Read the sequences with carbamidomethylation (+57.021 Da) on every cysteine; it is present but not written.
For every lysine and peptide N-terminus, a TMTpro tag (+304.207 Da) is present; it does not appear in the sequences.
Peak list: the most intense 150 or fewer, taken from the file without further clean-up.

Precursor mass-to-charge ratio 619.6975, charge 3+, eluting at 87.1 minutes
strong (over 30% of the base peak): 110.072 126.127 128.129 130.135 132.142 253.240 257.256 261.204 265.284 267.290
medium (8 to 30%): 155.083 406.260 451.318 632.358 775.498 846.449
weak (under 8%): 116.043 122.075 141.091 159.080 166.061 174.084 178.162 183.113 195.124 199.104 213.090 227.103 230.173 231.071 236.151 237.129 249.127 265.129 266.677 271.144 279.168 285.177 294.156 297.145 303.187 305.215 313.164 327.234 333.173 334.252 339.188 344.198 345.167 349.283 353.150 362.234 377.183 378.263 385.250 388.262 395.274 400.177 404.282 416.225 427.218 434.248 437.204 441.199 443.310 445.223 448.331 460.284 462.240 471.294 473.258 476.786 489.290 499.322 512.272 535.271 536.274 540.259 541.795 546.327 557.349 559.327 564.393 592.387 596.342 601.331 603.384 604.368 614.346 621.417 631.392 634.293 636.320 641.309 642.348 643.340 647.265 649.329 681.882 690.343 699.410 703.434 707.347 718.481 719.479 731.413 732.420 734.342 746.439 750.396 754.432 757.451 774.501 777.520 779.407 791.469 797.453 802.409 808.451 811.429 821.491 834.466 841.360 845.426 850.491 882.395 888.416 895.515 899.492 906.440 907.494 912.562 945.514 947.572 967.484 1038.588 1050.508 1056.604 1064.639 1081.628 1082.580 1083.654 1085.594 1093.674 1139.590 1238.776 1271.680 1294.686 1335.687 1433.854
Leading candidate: TPEVDVHGPGLK (confident, 99%)
Chemical formula: C71[13C]14H139N17[15N]4O24; Calculated mass: 1856.0653 Da; Mass error: +2.9 ppm; Matched intensity: 43%; Cleavages seen: 10 of 11; Measured neutral mass: 1856.071 Da; Cleavage: one end was not made by the enzyme; Stretches of unproven order: P2-E3
Matched peaks: y1 = 451.32; y2 = 564.39; y3 = 621.42; y4 = 718.48; y5 = 775.50; y6 = 912.56; b1 = 406.26; b3 = 632.36; b4 = 731.41; b5 = 846.45; b6 = 945.51; b7 = 1082.58; b7(2+) = 541.80; b8 = 1139.59; y6-NH3 = 895.52; b3-H2O = 614.35; a1 = 378.26; a3 = 604.37; VHG internal = 294.16; PEVD internal = 441.20; immonium H = 110.07; tag ion = 305.22; reporter ion = 126.13; reporter ion = 128.13; reporter ion = 130.14; reporter ion = 132.14; y4+i = 719.48; b4+i = 732.42

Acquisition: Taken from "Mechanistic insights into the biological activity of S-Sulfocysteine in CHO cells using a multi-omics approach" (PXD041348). Organism of origin: Cricetulus griseus. Conditions of this sample: run type: fraction series; strain: CHO-K1 GS; material: cells; extract: tryptic peptides, high pH reversed-phase fraction; fraction: fraction 2. The digesting enzyme was trypsin. Source instrument: timsTOF Pro.